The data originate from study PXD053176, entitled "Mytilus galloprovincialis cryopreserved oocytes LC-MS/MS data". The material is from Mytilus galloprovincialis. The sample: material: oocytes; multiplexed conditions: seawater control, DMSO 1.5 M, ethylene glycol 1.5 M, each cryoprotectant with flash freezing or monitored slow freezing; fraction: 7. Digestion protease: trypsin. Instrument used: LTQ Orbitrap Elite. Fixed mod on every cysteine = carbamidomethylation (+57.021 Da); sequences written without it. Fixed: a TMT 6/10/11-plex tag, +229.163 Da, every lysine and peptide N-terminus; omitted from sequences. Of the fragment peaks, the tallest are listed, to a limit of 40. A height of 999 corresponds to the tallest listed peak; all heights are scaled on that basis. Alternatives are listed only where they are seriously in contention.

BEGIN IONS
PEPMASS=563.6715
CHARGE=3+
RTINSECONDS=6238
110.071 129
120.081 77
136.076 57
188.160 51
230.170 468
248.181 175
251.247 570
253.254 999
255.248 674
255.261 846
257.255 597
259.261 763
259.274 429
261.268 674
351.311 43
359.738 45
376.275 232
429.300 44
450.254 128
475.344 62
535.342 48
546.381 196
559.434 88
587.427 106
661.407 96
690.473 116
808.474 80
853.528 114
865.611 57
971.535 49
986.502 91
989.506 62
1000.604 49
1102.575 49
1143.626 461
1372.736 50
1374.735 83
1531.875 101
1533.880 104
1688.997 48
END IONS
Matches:
- KMYFDAVK	99%
PTMs: only the fixed ones; Elemental formula: C71[13C]12H132N13[15N]3O18S; Monoisotopic mass: 1687.9940 Da; Precursor error: -0.8 ppm; Intensity explained: 26%; Bonds covered: 7 of 7; Protein match: alpha-1,2-Mannosidase (MGAL_10B067282, A0A8B6CP29)
Assignments: imm. F (120.081), imm. Y (136.076), cleaved tag (230.170), b2²⁺ (359.738), y1 (376.275), y2 (475.344), y3 (546.381), a1 (559.434), b1 (587.427), y4 (661.407), a2 (690.473), y5 (808.474), a3 (853.528), y6 (971.535), y7 (1102.575), b5 (1143.626), precursor (1688.997)